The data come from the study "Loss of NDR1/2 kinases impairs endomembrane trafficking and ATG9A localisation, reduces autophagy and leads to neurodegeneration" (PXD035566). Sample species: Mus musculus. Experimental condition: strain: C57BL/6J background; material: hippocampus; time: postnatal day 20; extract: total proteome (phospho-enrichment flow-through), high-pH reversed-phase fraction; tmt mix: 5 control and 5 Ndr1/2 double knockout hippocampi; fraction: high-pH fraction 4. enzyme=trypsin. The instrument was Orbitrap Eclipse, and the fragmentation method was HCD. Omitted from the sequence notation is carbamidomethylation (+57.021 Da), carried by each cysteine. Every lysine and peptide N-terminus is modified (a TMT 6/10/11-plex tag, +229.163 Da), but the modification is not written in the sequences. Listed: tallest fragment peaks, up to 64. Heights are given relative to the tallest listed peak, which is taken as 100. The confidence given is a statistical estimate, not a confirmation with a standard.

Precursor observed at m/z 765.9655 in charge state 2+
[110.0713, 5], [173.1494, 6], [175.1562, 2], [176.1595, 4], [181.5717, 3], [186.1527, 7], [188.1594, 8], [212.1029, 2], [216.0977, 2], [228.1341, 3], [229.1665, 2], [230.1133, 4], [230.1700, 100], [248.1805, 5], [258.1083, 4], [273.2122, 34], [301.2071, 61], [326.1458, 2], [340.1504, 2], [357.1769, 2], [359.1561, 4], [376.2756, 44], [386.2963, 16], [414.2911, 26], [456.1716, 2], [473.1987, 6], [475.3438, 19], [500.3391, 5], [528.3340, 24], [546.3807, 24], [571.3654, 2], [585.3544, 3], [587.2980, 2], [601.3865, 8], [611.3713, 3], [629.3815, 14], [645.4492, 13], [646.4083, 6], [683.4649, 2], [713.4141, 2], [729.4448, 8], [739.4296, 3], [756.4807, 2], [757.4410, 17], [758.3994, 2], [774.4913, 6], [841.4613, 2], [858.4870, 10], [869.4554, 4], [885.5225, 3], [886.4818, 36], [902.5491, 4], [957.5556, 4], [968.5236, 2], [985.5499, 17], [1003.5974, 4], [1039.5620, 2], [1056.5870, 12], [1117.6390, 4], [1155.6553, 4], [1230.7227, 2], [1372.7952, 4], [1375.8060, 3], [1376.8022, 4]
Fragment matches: 376.2756 (y1 +K); 475.3438 (y2 +V); 546.3807 (y3 +A); 645.4492 (y4 +V); 774.4913 (y5 +E); 902.5491 (y6 +Q); 1003.5974 (y7 +T); 1117.6390 (y8 +N); 1230.7227 (y9 +I); 301.2071 (b1 +A); 414.2911 (b2 +I); 528.3340 (b3 +N); 629.3815 (b4 +T); 757.4410 (b5 +Q); 886.4818 (b6 +E); 985.5499 (b7 +V); 1056.5870 (b8 +A); 1155.6553 (b9 +V); 756.4807 (y5-H2O); 885.5225 (y6-NH3); 611.3713 (b4-H2O); 739.4296 (b5-H2O); 869.4554 (b6-NH3); 968.5236 (b7-NH3); 1039.5620 (b8-NH3); 273.2122 (a1); 386.2963 (a2); 500.3391 (a3); 601.3865 (a4); 729.4448 (a5); 858.4870 (a6); 957.5556 (a7); 212.1029 (TQ-H2O internal); 216.0977 (NT internal); 228.1341 (IN internal); 230.1133 (TQ internal); 258.1083 (QE internal); 357.1769 (QEV internal); 359.1561 (TQE internal); 473.1987 (NTQE internal); 230.1700 (intact tag)
Peptide candidates:
1. AINTQEVAVK, 99%
PTMs: only the fixed ones
Chemical formula: C62[13C]8H121N15[15N]2O20
Error: -1.2 ppm
Matched intensity: 88%
Bonds covered: 9 of 9
Protein: Huntingtin-interacting protein 1 (Hip1, Q8VD75)
Location: 47-56
Residues whose order the peaks leave open: none